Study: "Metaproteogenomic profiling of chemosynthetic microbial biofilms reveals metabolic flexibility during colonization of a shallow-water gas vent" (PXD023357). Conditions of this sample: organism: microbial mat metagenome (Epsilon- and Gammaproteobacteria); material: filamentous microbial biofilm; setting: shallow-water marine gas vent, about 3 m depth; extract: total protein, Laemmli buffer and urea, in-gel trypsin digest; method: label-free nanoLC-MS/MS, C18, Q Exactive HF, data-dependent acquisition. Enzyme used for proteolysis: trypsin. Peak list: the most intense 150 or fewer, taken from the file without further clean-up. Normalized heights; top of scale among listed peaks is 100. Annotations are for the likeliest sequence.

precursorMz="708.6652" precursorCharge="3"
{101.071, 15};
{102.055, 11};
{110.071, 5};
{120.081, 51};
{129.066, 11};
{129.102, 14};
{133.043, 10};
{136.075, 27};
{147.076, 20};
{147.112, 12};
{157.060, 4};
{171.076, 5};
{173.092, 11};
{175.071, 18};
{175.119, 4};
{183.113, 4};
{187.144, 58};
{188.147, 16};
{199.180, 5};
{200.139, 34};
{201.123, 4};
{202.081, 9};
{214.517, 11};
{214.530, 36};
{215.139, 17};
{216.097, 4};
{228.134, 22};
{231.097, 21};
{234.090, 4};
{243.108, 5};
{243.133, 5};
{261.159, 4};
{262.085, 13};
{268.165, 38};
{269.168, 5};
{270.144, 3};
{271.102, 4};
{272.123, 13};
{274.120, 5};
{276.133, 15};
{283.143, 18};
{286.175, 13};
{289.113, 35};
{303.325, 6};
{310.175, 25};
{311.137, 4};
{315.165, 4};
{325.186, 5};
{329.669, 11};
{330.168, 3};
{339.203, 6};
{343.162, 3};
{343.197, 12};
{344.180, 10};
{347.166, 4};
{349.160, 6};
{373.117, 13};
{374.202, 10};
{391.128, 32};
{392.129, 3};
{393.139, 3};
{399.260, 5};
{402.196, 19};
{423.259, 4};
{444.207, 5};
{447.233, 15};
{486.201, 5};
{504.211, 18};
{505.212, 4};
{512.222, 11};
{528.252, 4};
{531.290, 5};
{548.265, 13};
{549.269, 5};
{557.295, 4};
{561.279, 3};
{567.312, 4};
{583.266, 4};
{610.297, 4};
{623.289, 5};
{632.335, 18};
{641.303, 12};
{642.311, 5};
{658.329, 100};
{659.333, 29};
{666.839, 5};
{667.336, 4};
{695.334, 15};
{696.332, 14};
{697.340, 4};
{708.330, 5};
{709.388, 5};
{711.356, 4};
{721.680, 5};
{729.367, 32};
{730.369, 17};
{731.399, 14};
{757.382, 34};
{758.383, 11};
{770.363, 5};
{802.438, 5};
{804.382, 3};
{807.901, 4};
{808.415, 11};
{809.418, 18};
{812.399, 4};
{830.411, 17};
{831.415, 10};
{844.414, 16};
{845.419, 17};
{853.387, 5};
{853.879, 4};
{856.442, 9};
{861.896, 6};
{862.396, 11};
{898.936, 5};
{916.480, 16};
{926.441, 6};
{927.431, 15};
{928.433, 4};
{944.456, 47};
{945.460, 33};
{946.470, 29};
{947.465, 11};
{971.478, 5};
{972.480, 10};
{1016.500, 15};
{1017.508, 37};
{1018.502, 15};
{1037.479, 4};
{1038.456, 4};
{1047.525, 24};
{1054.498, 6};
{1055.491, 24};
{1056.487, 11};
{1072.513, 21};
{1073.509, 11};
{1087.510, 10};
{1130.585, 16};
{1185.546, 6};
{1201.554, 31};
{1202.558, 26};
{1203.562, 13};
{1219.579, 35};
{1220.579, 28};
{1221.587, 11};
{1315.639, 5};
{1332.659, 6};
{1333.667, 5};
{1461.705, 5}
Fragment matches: 147.112 y1+ | 310.175 y2+ | 447.233 y3+ | 561.279 y4+ | 658.329 y5+ | 329.669 y5++ | 729.367 y6+ | 830.411 y7+ | 944.456 y8+ | 1072.513 y9+ | 1219.579 y10+ | 610.297 y10++ | 1332.659 y11+ | 666.839 y11++ | 1461.705 y12+ | 861.896 y14++ | 175.071 b2+ | 289.113 b3+ | 402.196 b4+ | 129.102 y1-H2O+ | 641.303 y5-NH3+ | 812.399 y7-H2O+ | 926.441 y8-H2O+ | 927.431 y8-NH3+ | 1054.498 y9-H2O+ | 1055.491 y9-NH3+ | 528.252 y9-NH3++ | 1315.639 y11-NH3+ | 853.387 y14-NH3++ | 157.060 b2-H2O+ | 271.102 b3-H2O+ | 147.076 a2+ | 374.202 a4+ | 173.092 internal TA | 200.139 internal NL-CO | 202.081 internal SN | 215.139 internal EI-CO | 216.097 internal NT | 228.134 internal NL | 231.097 internal TE | 234.090 internal C[+57.0215]T-CO | 243.108 internal QN | 243.133 internal EI | 261.159 internal IF | 262.085 internal C[+57.0215]T | 270.144 internal TAP | 274.120 internal LC[+57.0215] | 276.133 internal FQ | 315.165 internal SNL | 344.180 internal TEI | 349.160 internal PNH | 373.117 internal C[+57.0215]TE-H2O | 391.128 internal C[+57.0215]TE | 504.211 internal LC[+57.0215]TE | 512.222 internal PNHY | 101.071 imm. Q | 102.055 imm. E | 110.071 imm. H | 120.081 imm. F | 133.043 imm. C(cam) | 136.075 imm. Y | 330.168 y5++ M+1 | 392.129 internal C[+57.0215]TE M+1 | 505.212 internal LC[+57.0215]TE M+1 | 642.311 y5-NH3+ M+1 | 659.333 y5+ M+1 | 667.336 y11++ M+1 | 730.369 y6+ M+1 | 831.415 y7+ M+1 | 862.396 y14++ M+1 | 928.433 y8-NH3+ M+1 | 945.460 y8+ M+1 | 946.470 y8+ M+2 | 1056.487 y9-NH3+ M+1 | 1073.509 y9+ M+1 | 1220.579 y10+ M+1 | 1221.587 y10+ M+2 | 1333.667 y11+ M+1
Best match: SSNLC[+57.0215]TEIFQNTAPNHYK
Confidence in the match: 99%
Could also be: none
PTMs: carbamidomethylation on C5
Elemental formula: C91H138N26O31S
Precursor mass error: -0.2 ppm
Matched intensity: 59%
Precursor neutral mass: 2122.974 Da
Order taken from the database: C5-T6